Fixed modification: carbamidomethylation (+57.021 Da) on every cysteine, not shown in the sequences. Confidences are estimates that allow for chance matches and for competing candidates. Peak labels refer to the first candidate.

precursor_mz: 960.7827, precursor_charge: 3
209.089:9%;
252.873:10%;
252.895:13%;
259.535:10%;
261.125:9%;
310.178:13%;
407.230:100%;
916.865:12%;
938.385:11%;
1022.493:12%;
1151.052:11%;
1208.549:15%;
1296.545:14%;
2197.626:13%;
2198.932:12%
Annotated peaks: 310.178 -> y2 +YK | 407.230 -> y3 +P | 1208.549 -> y10 | 261.125 -> int. PY
Proposed peptides:
1. DLQNLEDASDDLLMVDDESELIPYK 60%
Measured neutral mass: 2879.326 Da

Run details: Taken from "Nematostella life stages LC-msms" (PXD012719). Source organism: Nematostella vectensis. The protease used was trypsin. The instrument used was Q Exactive. Charge deconvolution was applied to those fragments whose charge was readable.